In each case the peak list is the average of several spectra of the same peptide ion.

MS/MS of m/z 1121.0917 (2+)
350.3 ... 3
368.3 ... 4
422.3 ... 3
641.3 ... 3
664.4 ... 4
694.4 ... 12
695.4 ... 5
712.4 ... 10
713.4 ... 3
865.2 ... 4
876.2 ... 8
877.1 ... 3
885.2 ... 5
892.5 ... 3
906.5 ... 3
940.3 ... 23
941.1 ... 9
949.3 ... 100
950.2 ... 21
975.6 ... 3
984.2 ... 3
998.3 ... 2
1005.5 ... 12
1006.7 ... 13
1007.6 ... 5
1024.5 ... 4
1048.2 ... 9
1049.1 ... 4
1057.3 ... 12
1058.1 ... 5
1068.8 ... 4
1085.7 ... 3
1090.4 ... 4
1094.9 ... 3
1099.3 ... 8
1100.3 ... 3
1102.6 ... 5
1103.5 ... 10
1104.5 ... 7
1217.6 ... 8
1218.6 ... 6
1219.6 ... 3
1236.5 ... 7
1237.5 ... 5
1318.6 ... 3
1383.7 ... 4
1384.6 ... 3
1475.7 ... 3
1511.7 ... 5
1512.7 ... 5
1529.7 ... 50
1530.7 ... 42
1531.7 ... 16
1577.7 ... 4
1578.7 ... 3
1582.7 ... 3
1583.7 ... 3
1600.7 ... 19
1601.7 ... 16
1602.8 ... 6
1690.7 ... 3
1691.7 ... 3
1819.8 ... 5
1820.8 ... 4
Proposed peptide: TQDPAKAPNTPDVLEIEFKK
Assignment confidence: secure
PTMs: none
Calculated monoisotopic mass: 2240.1689 Da
Backbone bonds with an ion: 11 of 19
Protein: Argininosuccinate synthase (Ass1, P09034)
Position in protein: 210-229
Interpreted peaks:
422.3: y_3
664.4: y_5
906.5: y_7
1005.5: y_8
1217.6: y_10
1529.7: y_13
1600.7: y_14
949.3: y_17^2
1006.7: y_18^2
641.3: b_6
712.4: b_7
1024.5: b_10
1236.5: b_12
1577.7: b_15
1690.7: b_16
1819.8: b_17
1048.2: b_19^2
1102.6: y_9-H2O
1511.7: y_13-H2O
1582.7: y_14-H2O
694.4: b_7-H2O
1103.5: b_11-H2O or y_9-NH3
713.4: b_7 isotope
1237.5: b_12 isotope
1530.7: y_13 isotope
1578.7: b_15 isotope
1601.7: y_14 isotope
1691.7: b_16 isotope
1820.8: b_17 isotope

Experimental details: The sample material stems from Rattus norvegicus. The fragments were produced by CID. MS2 resolution: low (0.5 m/z tolerance).